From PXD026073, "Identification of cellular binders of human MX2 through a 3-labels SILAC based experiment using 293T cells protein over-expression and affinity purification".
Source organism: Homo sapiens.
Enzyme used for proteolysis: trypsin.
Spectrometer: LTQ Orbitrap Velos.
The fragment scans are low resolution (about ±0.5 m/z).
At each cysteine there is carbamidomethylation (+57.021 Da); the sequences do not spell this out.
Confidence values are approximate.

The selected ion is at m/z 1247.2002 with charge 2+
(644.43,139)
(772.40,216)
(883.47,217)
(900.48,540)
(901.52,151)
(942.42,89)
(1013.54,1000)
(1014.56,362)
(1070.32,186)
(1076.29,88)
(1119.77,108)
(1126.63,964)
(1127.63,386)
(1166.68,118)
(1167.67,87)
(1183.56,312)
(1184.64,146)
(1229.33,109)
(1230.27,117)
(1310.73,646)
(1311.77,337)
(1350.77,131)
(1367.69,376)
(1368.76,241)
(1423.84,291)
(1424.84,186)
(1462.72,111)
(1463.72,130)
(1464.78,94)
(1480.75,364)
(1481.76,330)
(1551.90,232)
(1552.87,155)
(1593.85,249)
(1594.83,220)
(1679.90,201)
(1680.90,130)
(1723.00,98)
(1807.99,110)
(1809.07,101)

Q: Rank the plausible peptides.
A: AALSSQQQQQLALLLQQFQTLK[+8.0142] (near certain)

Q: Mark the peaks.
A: 1013.54 y8, 1126.63 y9, 1310.73 y11, 900.48 y7, 1127.63 y9 M+1, 1367.69 b13, 1480.75 b14, 1014.56 y8 M+1, 1311.77 y11 M+1, 1481.76 b14 M+1, 1183.56 b11, 1423.84 y12, 1593.85 b15, 1368.76 b13 M+1, 1551.90 y13, 1594.83 b15 M+1, 883.47 y7-17, 772.40 y6, 1679.90 y14, 1424.84 y12 M+1, 1552.87 y13 M+1, 901.52 y7 M+1, 1184.64 b11 M+1, 644.43 y5, 1463.72 b14-17, 1680.90 y14 M+1, 1462.72 b14-18, 1807.99 y15, 1119.77 y19^2, 1809.07 y15 M+1, 1464.78 b14-17 M+1, 942.42 b9, 1076.29 y18^2

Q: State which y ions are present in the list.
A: y5, y6, y7, y8, y9, y11, y12, y13, y14, y15, y18 and y19.

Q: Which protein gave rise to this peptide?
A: GRB10-interacting GYF protein 2 (GIGYF2, Q6Y7W6), residues 646 to 667.